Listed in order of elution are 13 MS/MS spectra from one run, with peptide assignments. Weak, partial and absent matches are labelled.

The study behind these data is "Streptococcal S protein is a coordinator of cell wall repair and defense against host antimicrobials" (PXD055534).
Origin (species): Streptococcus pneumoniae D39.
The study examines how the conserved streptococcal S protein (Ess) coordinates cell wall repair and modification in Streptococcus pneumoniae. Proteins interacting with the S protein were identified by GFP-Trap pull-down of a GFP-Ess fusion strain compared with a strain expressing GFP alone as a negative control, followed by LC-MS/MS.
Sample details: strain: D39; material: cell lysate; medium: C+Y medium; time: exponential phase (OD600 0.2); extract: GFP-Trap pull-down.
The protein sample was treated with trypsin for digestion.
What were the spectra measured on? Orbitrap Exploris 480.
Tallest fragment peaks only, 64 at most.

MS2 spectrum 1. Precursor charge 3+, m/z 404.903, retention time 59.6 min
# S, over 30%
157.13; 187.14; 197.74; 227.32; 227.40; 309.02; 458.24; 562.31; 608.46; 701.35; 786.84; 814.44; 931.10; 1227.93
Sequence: IATLLDKPEGR, good
Calculated monoisotopic mass: 1211.6874 Da
From protein: Hypoxanthine-guanine phosphoribosyltransferase (hpt, Q97TC4)
Fragment annotation: a2 = 157.13 | y4 = 458.24 | y6 = 701.35 | y7 = 814.44

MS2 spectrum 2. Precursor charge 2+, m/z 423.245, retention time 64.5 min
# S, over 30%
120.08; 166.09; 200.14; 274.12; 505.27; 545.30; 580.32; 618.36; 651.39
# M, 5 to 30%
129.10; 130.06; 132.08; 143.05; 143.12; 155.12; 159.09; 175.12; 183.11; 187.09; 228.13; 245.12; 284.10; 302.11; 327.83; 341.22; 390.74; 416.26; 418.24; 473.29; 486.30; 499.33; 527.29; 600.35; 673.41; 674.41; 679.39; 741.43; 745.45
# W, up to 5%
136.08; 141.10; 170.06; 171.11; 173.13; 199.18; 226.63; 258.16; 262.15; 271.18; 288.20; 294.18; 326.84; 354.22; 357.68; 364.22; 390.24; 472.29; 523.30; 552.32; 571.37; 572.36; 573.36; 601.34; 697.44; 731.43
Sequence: NLLSGVSR, firm
Calculated monoisotopic mass: 844.4767 Da
From protein: Uncharacterized protein (SPD_1728, A0A0H2ZMJ2)
Fragment annotation: y1 = 175.12 | a2 = 200.14 | b2 = 228.13 | y2-NH3 = 245.12 | y2 = 262.15 | b3 = 341.22 | y4 = 418.24 | y5 = 505.27 | y6-H2O = 600.35 | y6-NH3 = 601.34 | y6 = 618.36 | y7 = 731.43

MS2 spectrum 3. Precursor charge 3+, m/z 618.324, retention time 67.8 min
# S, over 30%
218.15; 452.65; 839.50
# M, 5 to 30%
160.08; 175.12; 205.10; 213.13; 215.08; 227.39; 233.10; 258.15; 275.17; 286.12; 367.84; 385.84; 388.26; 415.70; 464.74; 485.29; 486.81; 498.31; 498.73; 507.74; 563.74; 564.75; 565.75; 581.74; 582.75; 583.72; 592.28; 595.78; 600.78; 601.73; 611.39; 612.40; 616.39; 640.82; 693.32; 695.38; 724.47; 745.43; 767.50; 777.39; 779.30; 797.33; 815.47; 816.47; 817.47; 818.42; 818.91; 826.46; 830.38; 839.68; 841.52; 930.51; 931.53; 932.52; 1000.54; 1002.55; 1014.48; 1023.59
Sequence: IREVILDPSHTQMDAK, firm
Calculated monoisotopic mass: 1851.9513 Da
From protein: Thymidylate kinase (tmk, Q04KZ0)
Fragment annotation: y2 = 218.15 | y7 2+ = 415.70 | b4 = 498.31 | y9-H2O 2+ = 498.73 | y9 2+ = 507.74 | y5 = 592.28 | b5 = 611.39 | y6 = 693.32 | b12 2+ = 695.38 | b6 = 724.47 | b14 2+ = 818.42 | y7 = 830.38 | b7 = 839.50 | y9 = 1014.48 | b9 = 1023.59

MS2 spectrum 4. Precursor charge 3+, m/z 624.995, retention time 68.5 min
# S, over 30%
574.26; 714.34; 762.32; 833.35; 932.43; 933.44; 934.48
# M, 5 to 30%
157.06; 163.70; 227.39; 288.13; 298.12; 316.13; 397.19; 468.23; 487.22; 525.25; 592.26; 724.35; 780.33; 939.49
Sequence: AEERVEPKPIDLGEYK, tentative
Fragment annotation: b4-H2O = 468.23 | b6 = 714.34 | y6 = 724.35 | y8 = 934.48 | b8 = 939.49

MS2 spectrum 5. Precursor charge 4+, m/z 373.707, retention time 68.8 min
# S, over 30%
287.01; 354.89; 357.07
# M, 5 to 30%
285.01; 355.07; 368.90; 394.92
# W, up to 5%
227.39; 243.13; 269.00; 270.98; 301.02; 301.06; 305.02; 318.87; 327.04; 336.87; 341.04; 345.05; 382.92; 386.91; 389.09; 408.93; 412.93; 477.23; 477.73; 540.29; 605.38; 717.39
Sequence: LIGEPHQWDKLR, tentative
Fragment annotation: y8 2+ = 540.29 | y5 = 717.39

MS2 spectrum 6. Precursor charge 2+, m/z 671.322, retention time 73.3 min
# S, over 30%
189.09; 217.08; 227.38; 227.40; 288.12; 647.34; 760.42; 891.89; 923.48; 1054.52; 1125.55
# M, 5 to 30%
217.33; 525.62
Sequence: SEAMYLAENSVK, good
Calculated monoisotopic mass: 1340.6282 Da
From protein: Oligopeptide-binding protein AmiA (amiA, P18791)
Fragment annotation: a2 = 189.09 | b2 = 217.08 | b3 = 288.12 | y6 = 647.34 | y7 = 760.42 | y8 = 923.48 | y9 = 1054.52 | y10 = 1125.55

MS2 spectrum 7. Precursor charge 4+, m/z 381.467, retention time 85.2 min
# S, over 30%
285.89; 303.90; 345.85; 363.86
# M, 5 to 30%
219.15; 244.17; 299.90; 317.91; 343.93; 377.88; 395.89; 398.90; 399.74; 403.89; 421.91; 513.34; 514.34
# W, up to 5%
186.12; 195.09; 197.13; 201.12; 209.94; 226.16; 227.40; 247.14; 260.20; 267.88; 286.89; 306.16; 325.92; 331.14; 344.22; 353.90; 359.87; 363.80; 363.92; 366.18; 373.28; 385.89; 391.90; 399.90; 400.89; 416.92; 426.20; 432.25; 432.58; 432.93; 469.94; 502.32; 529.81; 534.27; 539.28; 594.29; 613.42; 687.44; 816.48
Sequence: DLHVEIEGKEILK, good
Calculated monoisotopic mass: 1521.8403 Da
From protein: FeS assembly ATPase SufC (sufC, A0A0H2ZRV3)
Fragment annotation: a2 = 201.12 | y2 = 260.20 | y6 2+ = 344.22 | b3 = 366.18 | y3 = 373.28 | y7-H2O 2+ = 399.74 | y11 3+ = 432.25 | y12 3+ = 469.94 | y4 = 502.32 | y9 2+ = 529.81 | b5 = 594.29 | y6 = 687.44 | y7 = 816.48

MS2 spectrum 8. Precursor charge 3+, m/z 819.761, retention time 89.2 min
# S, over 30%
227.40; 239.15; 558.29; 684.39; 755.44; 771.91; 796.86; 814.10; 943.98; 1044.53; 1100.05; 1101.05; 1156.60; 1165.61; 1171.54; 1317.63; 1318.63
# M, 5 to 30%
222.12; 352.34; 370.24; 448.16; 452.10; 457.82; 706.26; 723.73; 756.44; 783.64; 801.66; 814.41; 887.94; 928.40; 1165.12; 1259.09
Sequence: KQISNLQQSISDAEQRGENALK, good
Calculated monoisotopic mass: 2456.2619 Da
From protein: Keratin, type II cytoskeletal 1 (KRT1, P04264)
Fragment annotation: b2-H2O = 239.15 | b3 = 370.24 | y10 2+ = 558.29 | prec-NH3 3+ = 814.10 | y15-H2O 2+ = 814.41 | y17 2+ = 943.98 | y9 = 1044.53 | y20 2+ = 1101.05 | y21-NH3 2+ = 1156.60 | y12 = 1317.63 | y12 M+1 = 1318.63

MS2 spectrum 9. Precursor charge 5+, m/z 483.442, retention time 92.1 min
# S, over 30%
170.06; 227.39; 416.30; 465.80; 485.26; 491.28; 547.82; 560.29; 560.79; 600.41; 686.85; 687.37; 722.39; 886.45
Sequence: WYAEKEYADYLHEDLAIRK, good
Calculated monoisotopic mass: 2412.1750 Da
From protein: Small ribosomal subunit protein uS3 (rpsC, Q04MN0)
Fragment annotation: y3 = 416.30 | y8 2+ = 491.28 | y9 2+ = 547.82 | y5 = 600.41 | y11 2+ = 686.85 | y12 2+ = 722.39

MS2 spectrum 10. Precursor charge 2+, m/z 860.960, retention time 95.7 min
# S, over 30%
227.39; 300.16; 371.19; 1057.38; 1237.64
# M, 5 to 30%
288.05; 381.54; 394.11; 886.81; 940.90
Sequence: DALAINSAYELGDKIK, tentative
Fragment annotation: b3 = 300.16 | b4 = 371.19 | y11 = 1237.64

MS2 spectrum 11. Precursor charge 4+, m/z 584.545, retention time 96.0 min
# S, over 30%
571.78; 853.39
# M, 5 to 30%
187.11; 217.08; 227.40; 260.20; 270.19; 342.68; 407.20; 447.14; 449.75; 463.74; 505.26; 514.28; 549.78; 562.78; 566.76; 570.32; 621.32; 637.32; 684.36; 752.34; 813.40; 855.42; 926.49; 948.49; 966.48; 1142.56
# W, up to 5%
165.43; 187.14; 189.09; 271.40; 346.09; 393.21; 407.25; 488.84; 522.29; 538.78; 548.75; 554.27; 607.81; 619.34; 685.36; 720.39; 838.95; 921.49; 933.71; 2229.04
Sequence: LRHYNEITDVQLTDDDFLK, firm
Calculated monoisotopic mass: 2334.1492 Da
From protein: GTP-binding protein (SPD_1559, A0A0H2ZN17)
Fragment annotation: internal TD-CO = 189.09 | internal TD = 217.08 | y2 = 260.20 | b2 = 270.19 | b5 2+ = 342.68 | internal DDD = 346.09 | b6 2+ = 407.20 | b3 = 407.25 | b7 2+ = 463.74 | y4-NH3 = 505.26 | b8 2+ = 514.28 | y4 = 522.29 | b9-H2O 2+ = 562.78 | b4 = 570.32 | b9 2+ = 571.78 | b10 2+ = 621.32 | y5 = 637.32 | b5 = 684.36 | b11 2+ = 685.36 | y6 = 752.34 | b6 = 813.40 | y7 = 853.39 | b7 = 926.49 | y8 = 966.48 | b9 = 1142.56

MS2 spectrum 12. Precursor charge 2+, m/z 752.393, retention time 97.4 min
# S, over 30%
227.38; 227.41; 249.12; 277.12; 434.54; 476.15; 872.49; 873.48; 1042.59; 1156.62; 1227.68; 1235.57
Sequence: FEANGIQVEEIVR, good
Calculated monoisotopic mass: 1502.7729 Da
From protein: Acetoin utilization protein AcuB, putative (SPD_0657, A0A0H2ZPI9)
Fragment annotation: a2 = 249.12 | b2 = 277.12 | y7 = 872.49 | y9 = 1042.59 | y10 = 1156.62 | y11 = 1227.68

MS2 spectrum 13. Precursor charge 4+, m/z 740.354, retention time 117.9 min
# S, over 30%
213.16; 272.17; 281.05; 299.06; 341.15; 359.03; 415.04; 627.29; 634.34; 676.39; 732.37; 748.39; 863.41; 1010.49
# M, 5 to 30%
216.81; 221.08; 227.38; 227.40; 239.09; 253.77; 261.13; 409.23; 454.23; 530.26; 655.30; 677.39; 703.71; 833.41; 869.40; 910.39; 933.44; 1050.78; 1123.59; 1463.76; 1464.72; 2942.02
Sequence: VIFTADGEFLEDGTPDQIFDNPQHPR, good
Calculated monoisotopic mass: 2957.3832 Da
From protein: Amino acid ABC transporter, ATP-binding protein (SPD_1099, A0A0H2ZPL5)
Fragment annotation: b2 = 213.16 | y2 = 272.17 | internal PDQ = 341.15 | y3 = 409.23 | y5 = 634.34 | y12 2+ = 732.37 | y6 = 748.39 | b8 = 833.41 | y7 = 863.41 | y16 2+ = 933.44 | y8 = 1010.49 | y9 = 1123.59